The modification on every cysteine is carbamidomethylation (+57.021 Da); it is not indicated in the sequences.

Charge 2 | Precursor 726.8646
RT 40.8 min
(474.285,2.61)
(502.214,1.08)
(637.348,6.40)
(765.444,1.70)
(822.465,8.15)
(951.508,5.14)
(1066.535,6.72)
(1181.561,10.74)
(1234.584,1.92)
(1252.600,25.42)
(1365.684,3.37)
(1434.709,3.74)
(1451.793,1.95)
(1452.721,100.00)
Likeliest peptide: SLADDEGKYWLR
Confidence: confident
Modifications: none | Formula: C65H97N17O21 | Neutral mass: 1451.715 Da | Cleavage: one end was not made by the enzyme | Order not shown by the fragments: W10-R12
Identified fragments:
y3: 474.285
b5: 502.214
y4: 637.348
y5: 765.444
y6: 822.465
y7: 951.508
y8: 1066.535
y9: 1181.561
y10-18: 1234.584
y10: 1252.600
y11: 1365.684
precursor: 1452.721

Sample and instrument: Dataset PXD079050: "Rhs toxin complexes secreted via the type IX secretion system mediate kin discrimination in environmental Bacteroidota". In terms of species, the sample is from Chryseobacterium nematophagum. Experimental condition: material: culture supernatant (secreted proteins); genotype: wild type; time: overnight culture; extract: TCA precipitation. Enzymatic digestion was performed using trypsin. Note that the instrument was timsTOF HT.